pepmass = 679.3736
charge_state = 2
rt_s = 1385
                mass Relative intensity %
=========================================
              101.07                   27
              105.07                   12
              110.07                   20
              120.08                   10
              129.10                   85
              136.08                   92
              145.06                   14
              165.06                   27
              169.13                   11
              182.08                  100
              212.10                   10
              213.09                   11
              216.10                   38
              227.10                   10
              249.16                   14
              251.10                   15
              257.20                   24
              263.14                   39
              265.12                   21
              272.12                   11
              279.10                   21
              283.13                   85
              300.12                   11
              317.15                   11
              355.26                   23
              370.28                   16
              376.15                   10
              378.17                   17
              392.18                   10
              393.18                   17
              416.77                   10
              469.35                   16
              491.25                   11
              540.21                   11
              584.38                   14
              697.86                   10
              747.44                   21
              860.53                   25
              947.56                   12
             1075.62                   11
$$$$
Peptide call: KKIVDYLSQTY
Confidence: almost certain
PTMs: none
Elemental formula: C63H100N14O19
Calculated monoisotopic mass: 1356.7289 Da
Error: +2.7 ppm
Explained intensity: 63%
Bonds covered: 9 of 10
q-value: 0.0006
Organism: Nitrospira moscoviensis
Assignments: {"imm(Q)": 101.07, "imm(Y)": 136.08, "y(1)": 182.08, "internal SQ": 216.10, "internal DY-28": 251.10, "b(2)": 257.20, "y(2)-18": 265.12, "internal DY": 279.10, "y(2)": 283.13, "internal SQT": 317.15, "b(3)": 370.28, "internal VDY": 378.17, "internal DYL": 392.18, "y(3)-18": 393.18, "b(4)": 469.35, "internal IVDY": 491.25, "b(5)": 584.38, "b(6)": 747.44, "b(7)": 860.53, "b(8)": 947.56, "b(9)": 1075.62}

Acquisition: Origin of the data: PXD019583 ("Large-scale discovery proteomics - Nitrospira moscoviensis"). The sample comes from Nitrospira moscoviensis. Recorded for this sample: strain: M-1; genome: NZ_CP011801.1; material: cells; medium: NOB mineral salts medium with nitrite; setting: membrane bioreactor, steady state; extract: membrane protein fraction (DDM solubilised). Digestion enzyme: chymotrypsin. MS instrument: Q Exactive.